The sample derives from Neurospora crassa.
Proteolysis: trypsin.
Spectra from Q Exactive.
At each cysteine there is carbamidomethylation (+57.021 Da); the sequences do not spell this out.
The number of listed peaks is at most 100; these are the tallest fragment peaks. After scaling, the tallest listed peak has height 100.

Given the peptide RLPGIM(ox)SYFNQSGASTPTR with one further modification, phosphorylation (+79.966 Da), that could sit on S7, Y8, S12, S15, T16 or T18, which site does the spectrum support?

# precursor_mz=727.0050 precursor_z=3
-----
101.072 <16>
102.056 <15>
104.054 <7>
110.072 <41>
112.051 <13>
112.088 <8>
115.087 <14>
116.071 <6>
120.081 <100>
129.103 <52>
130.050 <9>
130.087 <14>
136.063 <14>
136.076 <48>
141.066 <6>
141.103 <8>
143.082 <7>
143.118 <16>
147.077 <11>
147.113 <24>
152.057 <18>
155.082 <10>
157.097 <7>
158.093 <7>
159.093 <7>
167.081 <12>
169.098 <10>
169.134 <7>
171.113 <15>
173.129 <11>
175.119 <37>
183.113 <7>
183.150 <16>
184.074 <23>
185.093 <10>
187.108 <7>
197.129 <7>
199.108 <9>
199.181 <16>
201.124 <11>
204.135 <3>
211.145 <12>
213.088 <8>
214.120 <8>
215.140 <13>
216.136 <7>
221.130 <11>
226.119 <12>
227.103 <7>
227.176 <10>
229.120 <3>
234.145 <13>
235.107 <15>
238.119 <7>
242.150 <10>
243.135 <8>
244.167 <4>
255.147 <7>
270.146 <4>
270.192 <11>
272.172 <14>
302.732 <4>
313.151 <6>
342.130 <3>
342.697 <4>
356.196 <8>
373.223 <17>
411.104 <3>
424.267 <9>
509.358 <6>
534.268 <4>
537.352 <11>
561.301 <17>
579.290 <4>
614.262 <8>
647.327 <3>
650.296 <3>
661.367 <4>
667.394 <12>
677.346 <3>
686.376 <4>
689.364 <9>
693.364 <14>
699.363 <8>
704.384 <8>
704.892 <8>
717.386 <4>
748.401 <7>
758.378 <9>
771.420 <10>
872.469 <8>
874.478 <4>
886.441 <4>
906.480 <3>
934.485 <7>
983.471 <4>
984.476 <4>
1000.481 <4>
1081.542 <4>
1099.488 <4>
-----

The signal assigned to y5 at 561.301 and y7 at 689.364 is compatible with S12 and not with S15. Putting the modification on S12 matches b8 at 934.485 and b9 at 1081.542; putting it on Y8 does not. The fragment evidence, y5 at 561.301 and y7 at 689.364, agrees with S12 but not with T16. Result: site S12, RLPGIM(ox)SYFNQS(ph)GASTPTR.

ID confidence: 98%
Fragment assignments:
F immonium 120.081
Y immonium 136.076
y1 175.119
y3 373.223
y5 561.301
Q immonium 101.072
b2 270.192
b5 537.352
b7 771.420
y8-H3PO4 758.378
b4 424.267
y7 689.364
R-NH3 immonium 112.088
y11-H2O++ 614.262
y3-NH3 356.196
b8 934.485
y1-NH3 158.093
M immonium 104.054
a5 509.358
b9 1081.542
b6++ 342.697
y9-H3PO4 886.441
y10-H3PO4 1000.481